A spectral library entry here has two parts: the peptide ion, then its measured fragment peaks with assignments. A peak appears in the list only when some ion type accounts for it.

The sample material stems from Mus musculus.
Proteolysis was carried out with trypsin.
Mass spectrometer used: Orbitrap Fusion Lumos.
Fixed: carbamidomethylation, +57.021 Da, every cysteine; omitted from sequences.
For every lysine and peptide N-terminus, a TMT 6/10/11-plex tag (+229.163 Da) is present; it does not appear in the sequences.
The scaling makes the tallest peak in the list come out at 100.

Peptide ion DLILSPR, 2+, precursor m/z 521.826
'112.087' '4' = imm R-NH3
'158.092' '8' = y1-NH3+
'175.119' '24' = y1+
'199.180' '3' = internal LI-CO
'201.123' '3' = internal LS
'227.175' '3' = internal LI
'230.170' '26' = intact tag
'255.145' '65' = y2-NH3+
'272.171' '15' = y2+
'314.207' '3' = internal ILS
'342.177' '16' = y3-NH3+
'345.197' '39' = b1+
'359.203' '11' = y3+
'430.286' '13' = a2+
'458.280' '60' = b2+
'472.287' '14' = y4+
'512.820' '19' = parent-H2O++
'543.369' '10' = a3+
'571.364' '100' = b3+
'585.371' '17' = y5+
'656.452' '6' = a4+
'684.448' '58' = b4+
'698.455' '68' = y6+
'743.485' '7' = a5+
'753.468' '14' = b5-H2O+
'771.480' '42' = b5+
Assignment confidence: 0.99

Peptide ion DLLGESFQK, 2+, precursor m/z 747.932
'230.170' '100' = intact tag
'345.197' '48' = b1+
'376.276' '37' = y1+
'430.286' '28' = a2+
'458.281' '34' = b2+
'487.309' '8' = y2-NH3+
'504.335' '18' = y2+
'571.365' '29' = b3+
'628.385' '17' = b4+
'729.436' '12' = a5+
'757.430' '20' = b5+
'844.459' '11' = b6+
'924.498' '34' = y6+
'963.531' '6' = a7+
'991.527' '9' = b7+
'1037.583' '16' = y7+
'1119.584' '11' = b8+
'1150.668' '17' = y8+
Assignment confidence: 0.99